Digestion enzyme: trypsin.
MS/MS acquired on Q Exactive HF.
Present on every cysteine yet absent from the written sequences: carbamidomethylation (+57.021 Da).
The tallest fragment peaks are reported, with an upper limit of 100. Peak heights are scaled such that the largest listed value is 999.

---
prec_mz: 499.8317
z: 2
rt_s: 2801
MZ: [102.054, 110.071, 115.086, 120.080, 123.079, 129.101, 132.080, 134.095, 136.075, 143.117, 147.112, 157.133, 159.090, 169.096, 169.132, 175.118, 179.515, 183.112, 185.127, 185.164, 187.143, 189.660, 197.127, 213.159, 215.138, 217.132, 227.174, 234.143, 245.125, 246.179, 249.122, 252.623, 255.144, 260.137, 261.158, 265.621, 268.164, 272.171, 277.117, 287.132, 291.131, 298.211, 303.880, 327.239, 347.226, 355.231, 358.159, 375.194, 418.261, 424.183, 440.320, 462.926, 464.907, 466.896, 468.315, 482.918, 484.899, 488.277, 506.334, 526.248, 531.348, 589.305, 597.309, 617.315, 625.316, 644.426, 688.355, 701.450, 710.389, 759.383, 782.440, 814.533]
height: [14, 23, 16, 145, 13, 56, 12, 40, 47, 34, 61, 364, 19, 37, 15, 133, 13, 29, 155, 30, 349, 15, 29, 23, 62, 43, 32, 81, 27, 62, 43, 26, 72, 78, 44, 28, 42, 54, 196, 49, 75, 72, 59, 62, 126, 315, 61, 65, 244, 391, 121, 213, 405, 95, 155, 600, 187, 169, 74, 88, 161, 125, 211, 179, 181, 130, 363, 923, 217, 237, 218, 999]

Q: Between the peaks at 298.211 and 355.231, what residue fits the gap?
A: The gap amounts to 57.020; the matching residue is glycine (G) at residue mass 57.021.

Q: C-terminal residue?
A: Lysine (K)

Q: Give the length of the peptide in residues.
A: It contains 10 residues.

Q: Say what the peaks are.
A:
| m/z | ion |
|---|---|
| 147.112 | y(1) |
| 234.143 | y(2) |
| 347.226 | y(3) |
| 418.261 | y(4) |
| 531.348 | y(5) |
| 644.426 | y(6) |
| 701.450 | y(7) |
| 814.533 | y(8) |
| 185.127 | b(2) |
| 298.211 | b(3) |
| 355.231 | b(4) |
| 468.315 | b(5) |
| 129.101 | y(1)-H2O |
| 157.133 | a(2) |
| 327.239 | a(4) |
| 440.320 | a(5) |

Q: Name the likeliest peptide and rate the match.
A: AILGLLALSK
Match confidence: 99%
Likely interfering peptide: LEDPAVLAAELAER/3 at m/z 499.60, with y(1) 175.118, b(3) 358.159, y(3) 375.194, y(4) 488.277, b(5) 526.248, b(6) 625.316, y(6) 688.355